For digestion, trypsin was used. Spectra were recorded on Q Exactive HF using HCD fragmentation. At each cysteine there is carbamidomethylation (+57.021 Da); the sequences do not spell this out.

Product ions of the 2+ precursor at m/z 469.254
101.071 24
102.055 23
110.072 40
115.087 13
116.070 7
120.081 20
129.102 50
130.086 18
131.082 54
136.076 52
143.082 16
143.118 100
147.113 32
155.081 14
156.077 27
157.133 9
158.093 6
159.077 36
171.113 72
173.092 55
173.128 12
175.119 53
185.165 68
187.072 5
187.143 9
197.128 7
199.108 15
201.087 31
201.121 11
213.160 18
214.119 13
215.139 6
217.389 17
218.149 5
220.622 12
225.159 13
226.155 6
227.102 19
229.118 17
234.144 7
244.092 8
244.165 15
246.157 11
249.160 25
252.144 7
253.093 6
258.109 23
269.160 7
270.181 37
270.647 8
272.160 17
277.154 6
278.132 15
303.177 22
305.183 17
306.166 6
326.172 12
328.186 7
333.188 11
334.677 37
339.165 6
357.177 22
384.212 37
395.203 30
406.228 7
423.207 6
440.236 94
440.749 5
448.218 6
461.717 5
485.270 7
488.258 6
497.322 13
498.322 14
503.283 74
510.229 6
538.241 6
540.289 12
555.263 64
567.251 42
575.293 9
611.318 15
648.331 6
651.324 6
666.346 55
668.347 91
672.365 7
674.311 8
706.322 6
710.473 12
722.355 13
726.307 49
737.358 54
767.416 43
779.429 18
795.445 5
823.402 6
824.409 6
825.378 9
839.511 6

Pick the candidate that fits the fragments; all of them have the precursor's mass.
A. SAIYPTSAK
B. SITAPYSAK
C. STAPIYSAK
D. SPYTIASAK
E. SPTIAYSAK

SAIYPTSAK (A). For the b and y ions, the match counts are 10 for A, 4 for B, 4 for C, 3 for D and 3 for E.

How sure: 99%
Peak labels:
503.283: y5
666.346: y6
131.082: a2
136.076: immonium Y
129.102: y1-H2O
159.077: b2
147.113: y1
130.086: y1-NH3
779.429: y7
272.160: b3
305.183: y3
244.165: a3
201.121: y2-NH3
485.270: y5-H2O
406.228: y4
252.144: y5++
648.331: y6-H2O
218.149: y2
Further peaks fit a co-eluting peptide: GLVLDHGAR, charge 2, m/z 469.27; its peaks: b2 171.113, y1 175.119, y2 246.157, b3 270.181, y3 303.177, y4 440.236, y5 555.263, y6 668.347, y7 767.416